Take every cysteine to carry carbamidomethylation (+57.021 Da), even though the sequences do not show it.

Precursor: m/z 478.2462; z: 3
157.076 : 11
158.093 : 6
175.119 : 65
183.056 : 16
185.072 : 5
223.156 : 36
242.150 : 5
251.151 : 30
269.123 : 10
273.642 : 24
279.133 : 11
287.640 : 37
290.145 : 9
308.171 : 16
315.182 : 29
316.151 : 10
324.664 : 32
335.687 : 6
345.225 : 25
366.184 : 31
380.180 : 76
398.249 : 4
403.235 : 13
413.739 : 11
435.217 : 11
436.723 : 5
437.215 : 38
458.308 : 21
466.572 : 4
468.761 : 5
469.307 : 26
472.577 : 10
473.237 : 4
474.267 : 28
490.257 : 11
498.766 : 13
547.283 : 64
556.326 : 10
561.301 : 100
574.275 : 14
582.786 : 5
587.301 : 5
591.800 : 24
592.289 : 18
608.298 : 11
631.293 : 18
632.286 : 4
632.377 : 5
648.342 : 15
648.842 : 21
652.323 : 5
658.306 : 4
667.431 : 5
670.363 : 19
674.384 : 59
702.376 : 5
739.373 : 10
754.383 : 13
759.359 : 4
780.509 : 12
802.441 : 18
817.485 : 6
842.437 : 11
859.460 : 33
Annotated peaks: 175.12: y1 +R | 474.27: y4 +GIQ[+0.9840] | 561.30: y5 +S | 674.38: y6 +L | 802.44: y7 +Q | 859.46: y8 +G | 498.77: y9(2+) +H | 591.80: y11(2+) +AD | 648.34: y12(2+) +L | 251.15: b2 +HL | 437.22: b4 +AD | 574.28: b5 +H | 287.64: b5(2+) | 631.29: b6 +G | 316.15: b6(2+) | 759.36: b7 +Q | 380.18: b7(2+) | 436.72: b8(2+) +L | 158.09: y1-NH3 | 842.44: y8-NH3 | 490.26: y9-NH3(2+) | 582.79: y11-H2O(2+) | 223.16: a2 | 472.58: p-NH3(3+) | 242.15: int QL | 648.84: y12(2+) isotope
Best candidate: HLADHGQLSGIQ[+0.9840]R
Probability correct: 99%
Could also be: nothing close
Modified residues: deamidation on Q12; Monoisotopic mass: 1431.7219 Da; Bond coverage: 9 of 12; Measured neutral mass: 1431.717 Da; Order taken from the database: A3-D4, G10-Q12

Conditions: The sample derives from Homo sapiens. Experimental condition: run type: fraction series; strain: Jurkat; material: cell lysate; extract: ubiquitinated peptides (COFRADIC enrichment); method: Q Exactive. For digestion, trypsin was used. The spectra were recorded with HCD fragmentation.